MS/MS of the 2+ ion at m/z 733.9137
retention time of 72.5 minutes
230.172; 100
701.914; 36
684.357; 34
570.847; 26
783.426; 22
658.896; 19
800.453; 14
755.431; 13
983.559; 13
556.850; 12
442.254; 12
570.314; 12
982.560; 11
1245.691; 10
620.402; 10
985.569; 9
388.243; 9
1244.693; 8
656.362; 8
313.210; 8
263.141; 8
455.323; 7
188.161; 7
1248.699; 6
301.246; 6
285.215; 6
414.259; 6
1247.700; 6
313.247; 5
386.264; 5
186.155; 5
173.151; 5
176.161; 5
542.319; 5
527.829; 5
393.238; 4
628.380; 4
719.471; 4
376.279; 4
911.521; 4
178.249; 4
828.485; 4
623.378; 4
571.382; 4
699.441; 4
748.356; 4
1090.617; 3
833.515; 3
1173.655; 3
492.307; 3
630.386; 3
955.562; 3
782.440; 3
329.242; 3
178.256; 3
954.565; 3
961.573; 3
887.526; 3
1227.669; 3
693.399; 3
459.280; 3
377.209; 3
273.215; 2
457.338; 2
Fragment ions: 263.141: y2, 620.402: y3, 719.471: y4, 833.515: y5, 961.573: y6, 1090.617: y7, 377.209: b1, 748.356: b4, 442.254: b2-CH4SO, 570.314: b3-CH4SO, 684.357: b4-CH4SO, 783.426: b5-CH4SO, 701.914: parent-CH4SO^2, 230.172: intact tag
Top candidate: (tmt)-M(ox)EQNVK(tmt)PF - probable, 90%
Modifications: a TMT 6/10/11-plex tag on the N-terminus, oxidation on M1 and a TMT 6/10/11-plex tag on K6
Precursor error: +8.4 ppm
Explained intensity: 45%
Protein match: Uncharacterized protein (Dhaf_0837, B8FX14)
Order not shown by the fragments: P7-F8

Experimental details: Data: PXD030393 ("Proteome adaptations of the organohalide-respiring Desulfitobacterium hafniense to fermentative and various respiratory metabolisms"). The sample comes from Desulfitobacterium hafniense DCB-2. The sample: strain: DCB-2; material: cells; extract: OFF-Gel peptide fraction; fraction: 07. Digestion enzyme: trypsin. How were the spectra acquired? On Orbitrap Fusion Lumos, using HCD.